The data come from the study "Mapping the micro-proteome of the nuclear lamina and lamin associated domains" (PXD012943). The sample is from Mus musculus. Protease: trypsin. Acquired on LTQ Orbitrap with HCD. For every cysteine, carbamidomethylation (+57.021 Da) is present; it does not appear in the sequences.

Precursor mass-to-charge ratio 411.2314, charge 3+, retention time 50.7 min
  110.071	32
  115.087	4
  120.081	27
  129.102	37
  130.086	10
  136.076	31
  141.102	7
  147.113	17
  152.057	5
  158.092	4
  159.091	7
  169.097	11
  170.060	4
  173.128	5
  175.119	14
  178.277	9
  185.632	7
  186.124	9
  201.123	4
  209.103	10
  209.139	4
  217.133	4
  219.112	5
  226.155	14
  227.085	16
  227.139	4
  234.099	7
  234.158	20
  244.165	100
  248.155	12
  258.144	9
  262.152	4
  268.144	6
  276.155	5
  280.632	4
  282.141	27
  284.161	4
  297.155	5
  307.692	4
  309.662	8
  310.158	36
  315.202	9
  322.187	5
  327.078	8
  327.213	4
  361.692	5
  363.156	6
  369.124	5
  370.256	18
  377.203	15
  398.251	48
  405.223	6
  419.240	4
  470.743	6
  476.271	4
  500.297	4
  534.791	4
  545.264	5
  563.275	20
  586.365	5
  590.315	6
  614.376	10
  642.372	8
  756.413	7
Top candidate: LRGAPFNVTEK, probability 0.99
Mods: none | Chemical formula: C55H90N16O16 | Backbone bonds with an ion: 8 of 10 | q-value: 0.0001
Peak identities:
120.081	imm. F
129.102	y(1)-H2O
130.086	y(1)-NH3
147.113	y(1)
248.155	b(5)^2
258.144	y(2)-H2O
276.155	y(2)
327.213	b(3)
370.256	a(4)
377.203	y(3)
398.251	b(4)
405.223	parent-H2O^3
419.240	b(8)-H2O^2
476.271	y(4)
590.315	y(5)
614.376	a(6)
642.372	b(6)
756.413	b(7)